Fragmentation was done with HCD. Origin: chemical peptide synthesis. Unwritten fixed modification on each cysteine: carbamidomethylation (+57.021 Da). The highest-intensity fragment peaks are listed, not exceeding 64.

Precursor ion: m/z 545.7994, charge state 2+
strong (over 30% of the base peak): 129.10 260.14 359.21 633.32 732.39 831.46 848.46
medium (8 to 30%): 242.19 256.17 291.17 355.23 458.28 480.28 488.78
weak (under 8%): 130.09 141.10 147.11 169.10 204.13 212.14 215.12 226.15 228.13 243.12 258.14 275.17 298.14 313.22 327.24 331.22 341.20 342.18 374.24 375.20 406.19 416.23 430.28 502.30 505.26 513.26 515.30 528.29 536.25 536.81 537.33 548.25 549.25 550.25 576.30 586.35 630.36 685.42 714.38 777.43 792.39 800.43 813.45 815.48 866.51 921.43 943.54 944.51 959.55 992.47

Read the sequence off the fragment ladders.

The neutral mass calculated from the precursor m/z 545.7994 and charge 2+ is 1089.584 Da.

From a start of water plus a proton (19.018), the y ions read from the C-terminal end:
y1 147.11: +128.09 = K
y2 204.13: +57.02 = G
y3 291.17: +87.04 = S
y4 406.19: +115.02 = D
y5 505.26: +99.07 = V
y6 576.30: +71.04 = A
y7 633.32: +57.02 = G
y8 732.39: +99.07 = V
y9 831.46: +99.07 = V
y10 959.55: +128.09 = K
Mass difference, last y ion to MH+: 131.04 = M

b ladder as read from the N-terminus, with a proton (1.007) as the base:
b2 260.14: +259.13 = a gap, perhaps K + M
b3 359.21: +99.07 = V
b4 458.28: +99.07 = V
b5 515.30: +57.02 = G
b? 800.43: +285.13 = a gap, perhaps E + R, or V + W
Last b -> MH+ - H2O (whole peptide): 272.15 = unidentified residues

Peptide: MKVVGAVDSGK | calculated mass: 1089.585 Da.

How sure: 99%
Fragment ions: 147.11: y1 | 204.13: y2 | 291.17: y3 | 406.19: y4 | 505.26: y5 | 576.30: y6 | 633.32: y7 | 732.39: y8 | 831.46: y9 | 416.23: y9^2+ | 959.55: y10 | 480.28: y10^2+ | 260.14: b2 | 359.21: b3 | 458.28: b4 | 515.30: b5 | 800.43: b8 | 129.10: y1-H2O | 130.09: y1-NH3 | 714.38: y8-H2O | 813.45: y9-H2O | 243.12: b2-NH3 | 341.20: b3-H2O | 342.18: b3-NH3 | 331.22: a3 | 430.28: a4 | 228.13: internal VGA | 256.17: internal VVG | 327.24: internal KVV